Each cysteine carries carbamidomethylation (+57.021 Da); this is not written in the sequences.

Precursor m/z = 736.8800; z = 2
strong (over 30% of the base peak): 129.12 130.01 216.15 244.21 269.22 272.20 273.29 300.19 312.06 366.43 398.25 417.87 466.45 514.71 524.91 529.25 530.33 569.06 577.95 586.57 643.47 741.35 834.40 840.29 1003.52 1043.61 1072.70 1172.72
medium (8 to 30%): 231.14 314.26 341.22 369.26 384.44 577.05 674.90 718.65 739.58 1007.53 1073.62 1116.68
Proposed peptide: TGLPTVPSSAYSHR (confidence 0.90)
Modifications: none; Molecular formula: C64H101N19O21; Cleavages seen: 6 of 13; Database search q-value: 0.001; Protein's organism: Homo sapiens; Order taken from the database: T1-L3, P7-S9, A10-S12, H13-R14
Identified fragments:
244.21: a3+
272.20: b3+
312.06: y2+
341.22: a4+
369.26: b4+
569.06: b6+
840.29: b9+
1003.52: y9+

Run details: Origin (species): Homo sapiens. Sample conditions: material: cerebrospinal fluid; time: first demyelinating attack. For digestion, trypsin was used. The mass spectrometer used for acquisition was Orbitrap Fusion. Fragment tolerance: 0.5 m/z.